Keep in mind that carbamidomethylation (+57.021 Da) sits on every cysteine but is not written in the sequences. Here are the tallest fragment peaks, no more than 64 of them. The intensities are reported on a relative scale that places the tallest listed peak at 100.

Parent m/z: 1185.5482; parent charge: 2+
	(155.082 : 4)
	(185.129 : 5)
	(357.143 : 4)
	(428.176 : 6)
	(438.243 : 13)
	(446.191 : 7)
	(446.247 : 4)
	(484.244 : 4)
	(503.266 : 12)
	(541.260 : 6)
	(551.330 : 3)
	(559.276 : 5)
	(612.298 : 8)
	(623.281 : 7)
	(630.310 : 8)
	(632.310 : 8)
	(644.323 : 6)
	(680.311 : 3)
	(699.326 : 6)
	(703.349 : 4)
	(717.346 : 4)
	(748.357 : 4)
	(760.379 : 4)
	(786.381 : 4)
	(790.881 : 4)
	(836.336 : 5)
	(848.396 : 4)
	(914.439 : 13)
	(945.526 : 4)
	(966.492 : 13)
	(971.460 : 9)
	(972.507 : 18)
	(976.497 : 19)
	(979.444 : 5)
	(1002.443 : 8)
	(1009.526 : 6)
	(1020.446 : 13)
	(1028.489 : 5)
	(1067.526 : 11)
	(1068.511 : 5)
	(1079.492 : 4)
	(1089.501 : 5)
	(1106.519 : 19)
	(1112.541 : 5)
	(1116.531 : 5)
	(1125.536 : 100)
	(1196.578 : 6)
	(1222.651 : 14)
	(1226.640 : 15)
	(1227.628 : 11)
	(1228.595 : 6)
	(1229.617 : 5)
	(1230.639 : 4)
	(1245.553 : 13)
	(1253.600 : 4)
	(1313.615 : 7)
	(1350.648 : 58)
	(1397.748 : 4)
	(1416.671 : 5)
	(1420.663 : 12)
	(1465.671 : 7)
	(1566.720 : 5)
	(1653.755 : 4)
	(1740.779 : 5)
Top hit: LASGTEASSTDPGAPGGPGGAEGPMAK (almost certain, 99%)
Modifications: none; Chemical formula: C97H156N28O39S; Calculated mass: 2369.0805 Da; Error: +0.6 ppm; Backbone bonds with an ion: 18 of 26; Protein: Ubiquitin-conjugating enzyme E2 S (UBE2S, Q16763); Order not shown by the fragments: L1-A2, S3-E6, P18-G19, P24-K27
Fragment ions:
y4: 446.247
y5 +G: 503.266
y6 +E: 632.310
y7 +A: 703.349
y8 +G: 760.379
y10 +PG: 914.439
y11 +G: 971.460
y12 +G: 1028.489
y13 +P: 1125.536
y14 +A: 1196.578
y15 +G: 1253.600
y16 +P: 1350.648
y17 +D: 1465.671
y18 +T: 1566.720
y19 +S: 1653.755
y20 +S: 1740.779
b2 +LA: 185.129
b6: 559.276
b7 +A: 630.310
b8 +S: 717.346
b11 +STD: 1020.446
b14 +PGA: 1245.553
b6-H2O: 541.260
b7-H2O: 612.298
b8-H2O: 699.326
b11-H2O: 1002.443
int(PG): 155.082

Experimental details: The analysed material came from Homo sapiens. Recorded for this sample: material: cultured cells; method: SILAC triplex (light, medium, heavy), Q Exactive HCD DDA; mixed cell types: embryonic stem cells, embryonic stem cell-derived MSC, bone marrow-derived MSC; extract: nuclear protein fraction; fraction: 1. How were the ions fragmented? By HCD.